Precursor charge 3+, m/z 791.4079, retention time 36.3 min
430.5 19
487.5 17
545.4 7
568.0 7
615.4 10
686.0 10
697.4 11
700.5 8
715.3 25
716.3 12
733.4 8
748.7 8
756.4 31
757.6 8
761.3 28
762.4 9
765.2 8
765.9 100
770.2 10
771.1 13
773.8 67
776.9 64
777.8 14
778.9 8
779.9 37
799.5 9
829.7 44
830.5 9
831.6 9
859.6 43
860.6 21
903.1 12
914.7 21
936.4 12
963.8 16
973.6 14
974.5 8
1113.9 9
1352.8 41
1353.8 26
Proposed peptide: GTTGEVGITTTYFANPFGAVQLK
Confidence: very likely, 90%
Elemental formula: C108H166N26O34
Theoretical neutral mass: 2371.2060 Da
Error: -1.7 ppm
Explained intensity: 33%
Bonds covered: 6 of 22
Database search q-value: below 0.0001
Measured neutral mass: 2371.202 Da
What each peak is: 430.5 is y8++, 487.5 is y4 or y9++, 545.4 is b6, 615.4 is y6, 697.4 is b8-H2O, 700.5 is b14++, 715.3 is b8, 716.3 is b8 M+1, 757.6 is b15++, 829.7 is y15++, 859.6 is y8, 860.6 is y8 M+1, 914.7 is y17++, 973.6 is y9, 974.5 is y9 M+1, 1113.9 is b22++

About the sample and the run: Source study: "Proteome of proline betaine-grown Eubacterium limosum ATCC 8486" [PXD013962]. This one is from Eubacterium limosum. The study asks which enzymes let the human gut acetogen Eubacterium limosum demethylate proline betaine to N-methyl proline. Cells grown on defined medium with proline betaine were profiled by proteomics, and the proteomes were compared with lactate-grown cells to find the proline betaine:tetrahydrofolate methyltransferase system. Anaerobic cultures harvested at OD600 0.45; cryogrinding, RIPA and urea/thiourea lysis, TCA precipitation, trypsin digestion; 2D LC (high-pH C18, 8 fractions, then low-pH C18) on Orbitrap Fusion with CID/ETD ion-trap MS2. Experimental condition: strain: ATCC 8486; material: cells; medium: defined medium with 50 mM proline betaine; treatment: growth substrate proline betaine. Digestion: trypsin. These spectra were measured on Orbitrap Fusion. Fragment masses are of low resolution, good to about 0.5 m/z.